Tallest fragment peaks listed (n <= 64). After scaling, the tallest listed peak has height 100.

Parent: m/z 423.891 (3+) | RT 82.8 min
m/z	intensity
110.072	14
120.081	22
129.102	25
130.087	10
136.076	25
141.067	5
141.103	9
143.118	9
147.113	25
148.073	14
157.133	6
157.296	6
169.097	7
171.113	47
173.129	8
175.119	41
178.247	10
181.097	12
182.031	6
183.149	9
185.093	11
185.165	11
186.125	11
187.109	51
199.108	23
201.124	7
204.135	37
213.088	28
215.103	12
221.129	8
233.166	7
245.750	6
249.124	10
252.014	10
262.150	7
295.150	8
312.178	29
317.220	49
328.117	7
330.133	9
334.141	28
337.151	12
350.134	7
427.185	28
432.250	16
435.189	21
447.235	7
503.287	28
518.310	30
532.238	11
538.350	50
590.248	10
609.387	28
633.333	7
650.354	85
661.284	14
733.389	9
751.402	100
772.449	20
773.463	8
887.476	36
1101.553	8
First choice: APDVDYALLHR
Certainty: 0.99
Elemental formula: C57H88N16O17
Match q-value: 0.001
Source protein: Putative carbonic anhydrase 5 (cah-5, Q10462)
Taxon: Caenorhabditis elegans
Precursor neutral mass: 1268.651 Da
Order not shown by the fragments: A1-P2, D3-V4
Ion assignments:
538.35 y(4)
175.12 y(1)
887.48 y(7)
312.18 y(2)
609.39 y(5)
427.19 int(PDVD)
136.08 immonium Y
772.45 y(6)
661.28 b(6)
110.07 immonium H
590.25 int(PDVDY)
330.13 int(DVD)
141.10 a(2)
295.15 y(2)-NH3
350.13 int(DYA)
169.10 b(2)

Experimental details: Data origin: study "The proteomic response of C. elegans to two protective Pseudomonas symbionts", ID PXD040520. Source organism: Caenorhabditis elegans. Sample details: material: whole body; genotype: wild type; treatment: Escherichia coli OP50 (control); time: 12 h post L4 (young adult); medium: peptone-free medium plates. The peptides result from digestion with trypsin. Fragmentation was carried out by HCD, with Orbitrap Fusion Lumos as the instrument.